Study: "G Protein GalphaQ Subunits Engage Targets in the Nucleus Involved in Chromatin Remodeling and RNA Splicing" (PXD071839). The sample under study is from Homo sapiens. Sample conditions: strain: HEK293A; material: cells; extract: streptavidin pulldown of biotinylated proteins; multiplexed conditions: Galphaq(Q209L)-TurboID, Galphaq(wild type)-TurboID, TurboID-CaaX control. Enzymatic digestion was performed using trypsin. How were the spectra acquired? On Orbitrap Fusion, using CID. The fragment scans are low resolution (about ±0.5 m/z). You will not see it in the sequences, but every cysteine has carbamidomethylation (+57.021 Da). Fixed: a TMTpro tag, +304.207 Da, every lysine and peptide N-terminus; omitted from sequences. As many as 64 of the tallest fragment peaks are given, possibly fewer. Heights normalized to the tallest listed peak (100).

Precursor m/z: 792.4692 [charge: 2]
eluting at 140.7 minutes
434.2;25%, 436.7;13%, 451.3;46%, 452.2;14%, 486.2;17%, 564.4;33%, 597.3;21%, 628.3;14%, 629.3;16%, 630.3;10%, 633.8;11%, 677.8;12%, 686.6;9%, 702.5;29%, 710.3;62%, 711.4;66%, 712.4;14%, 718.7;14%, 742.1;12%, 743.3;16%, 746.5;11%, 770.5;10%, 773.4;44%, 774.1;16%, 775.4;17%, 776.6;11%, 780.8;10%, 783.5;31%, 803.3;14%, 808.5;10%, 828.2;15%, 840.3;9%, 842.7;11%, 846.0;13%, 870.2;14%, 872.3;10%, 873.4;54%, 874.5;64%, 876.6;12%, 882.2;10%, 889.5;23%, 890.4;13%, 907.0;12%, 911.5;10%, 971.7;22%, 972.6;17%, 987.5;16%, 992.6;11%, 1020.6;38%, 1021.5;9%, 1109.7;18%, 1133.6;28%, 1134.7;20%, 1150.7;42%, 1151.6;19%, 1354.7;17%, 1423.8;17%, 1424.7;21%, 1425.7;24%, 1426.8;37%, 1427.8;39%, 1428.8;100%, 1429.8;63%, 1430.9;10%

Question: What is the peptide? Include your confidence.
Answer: EYLYFLK - 99%

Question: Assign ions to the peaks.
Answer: b1 = 434.2, y1 = 451.3, y1 13C = 452.2, y2 = 564.4, b2 = 597.3, b3 = 710.3, y3 = 711.4, y3 13C = 712.4, precursor-H2O²⁺ = 783.5, b4 = 873.4, y4 = 874.5, y5 = 987.5, b5 = 1020.6, b5 13C = 1021.5, b6 = 1133.6, b6 13C = 1134.7, y6 = 1150.7, y6 13C = 1151.6

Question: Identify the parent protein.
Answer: Keratin, type II cytoskeletal 78 (KRT78, Q8N1N4), residues 241 to 247.

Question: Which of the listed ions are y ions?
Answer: y1, y2, y3, y4, y5 and y6.

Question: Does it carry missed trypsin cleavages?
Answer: None.